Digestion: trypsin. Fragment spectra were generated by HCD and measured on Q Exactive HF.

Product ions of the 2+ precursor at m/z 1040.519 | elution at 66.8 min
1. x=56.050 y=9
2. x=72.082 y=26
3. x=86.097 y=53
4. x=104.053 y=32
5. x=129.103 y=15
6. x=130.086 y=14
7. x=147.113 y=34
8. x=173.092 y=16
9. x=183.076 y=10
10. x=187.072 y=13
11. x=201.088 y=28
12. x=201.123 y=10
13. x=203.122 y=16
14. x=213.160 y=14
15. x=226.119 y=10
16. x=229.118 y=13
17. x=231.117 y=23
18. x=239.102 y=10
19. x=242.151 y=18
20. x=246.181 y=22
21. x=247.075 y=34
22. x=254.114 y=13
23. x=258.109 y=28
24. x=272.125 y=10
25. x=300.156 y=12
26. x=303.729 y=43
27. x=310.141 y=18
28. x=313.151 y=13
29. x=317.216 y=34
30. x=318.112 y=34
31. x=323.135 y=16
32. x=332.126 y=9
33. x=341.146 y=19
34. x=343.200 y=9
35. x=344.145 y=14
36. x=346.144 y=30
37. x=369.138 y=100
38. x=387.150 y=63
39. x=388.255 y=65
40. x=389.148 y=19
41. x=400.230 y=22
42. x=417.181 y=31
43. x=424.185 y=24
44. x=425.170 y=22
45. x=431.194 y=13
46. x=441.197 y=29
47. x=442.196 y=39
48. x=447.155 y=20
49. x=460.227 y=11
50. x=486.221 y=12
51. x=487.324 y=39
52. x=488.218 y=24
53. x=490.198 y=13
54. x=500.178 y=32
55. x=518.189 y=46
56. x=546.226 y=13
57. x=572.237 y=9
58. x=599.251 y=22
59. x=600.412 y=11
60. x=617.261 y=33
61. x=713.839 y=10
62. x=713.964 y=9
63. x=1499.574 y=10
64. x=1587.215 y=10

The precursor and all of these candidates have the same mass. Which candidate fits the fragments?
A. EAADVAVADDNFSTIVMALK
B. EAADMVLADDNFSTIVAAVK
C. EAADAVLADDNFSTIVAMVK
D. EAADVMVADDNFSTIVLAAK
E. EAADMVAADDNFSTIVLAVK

Candidate B, EAADMVLADDNFSTIVAAVK. b and y ions matched to peaks: 5 for A, 11 for B, 5 for C, 6 for D and 8 for E.

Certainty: firm, 99%
Peaks accounted for: 147.113 y1, 246.181 y2, 317.216 y3, 388.255 y4, 487.324 y5, 600.412 y6, 201.088 b2, 272.125 b3, 387.150 b4, 518.189 b5, 617.261 b6, 129.103 y1-H2O, 130.086 y1-NH3, 183.076 b2-H2O, 254.114 b3-H2O, 369.138 b4-H2O, 500.178 b5-H2O, 599.251 b6-H2O, 173.092 a2, 490.198 a5, 187.072 int AD, 203.122 int MV-CO, 213.160 int VL, 231.117 int MV, 242.151 int VAA, 247.075 int DM, 258.109 int AAD, 300.156 int LAD, 318.112 int ADM, 346.144 int DMV, 389.148 int AADM, 417.181 int ADMV, 72.082 immonium V, 86.097 immonium L/I, 104.053 immonium M